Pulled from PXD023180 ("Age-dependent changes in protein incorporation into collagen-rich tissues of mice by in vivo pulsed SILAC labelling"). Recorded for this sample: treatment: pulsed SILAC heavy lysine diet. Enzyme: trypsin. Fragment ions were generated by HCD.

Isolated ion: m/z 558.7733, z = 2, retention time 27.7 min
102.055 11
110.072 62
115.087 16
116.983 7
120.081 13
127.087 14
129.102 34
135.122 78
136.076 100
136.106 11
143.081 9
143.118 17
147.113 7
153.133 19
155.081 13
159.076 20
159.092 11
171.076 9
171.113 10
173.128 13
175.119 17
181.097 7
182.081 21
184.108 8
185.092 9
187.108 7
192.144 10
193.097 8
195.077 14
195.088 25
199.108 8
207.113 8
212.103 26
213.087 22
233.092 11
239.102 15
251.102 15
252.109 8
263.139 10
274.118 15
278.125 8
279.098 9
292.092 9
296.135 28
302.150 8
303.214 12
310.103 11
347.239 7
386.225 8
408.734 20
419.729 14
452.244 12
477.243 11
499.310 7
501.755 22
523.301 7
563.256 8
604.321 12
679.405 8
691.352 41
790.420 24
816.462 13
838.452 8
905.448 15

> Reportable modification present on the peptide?
Modifications to report: none.

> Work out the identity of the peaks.
m/z 147.113: y1
m/z 303.214: y2
m/z 604.321: y4
m/z 691.352: y5
m/z 790.420: y6
m/z 905.448: y7
m/z 501.755: y8++
m/z 212.103: b2
m/z 129.102: y1-H2O
m/z 195.077: b2-NH3
m/z 310.103: b3-NH3
m/z 184.108: a2
m/z 159.092: Imm-W

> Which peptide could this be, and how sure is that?
NPDVSWDRK, probability 99%

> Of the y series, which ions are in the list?
y1, y2, y4, y5, y6, y7 and y8.

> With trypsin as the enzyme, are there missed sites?
The number of missed sites is 1: after R8.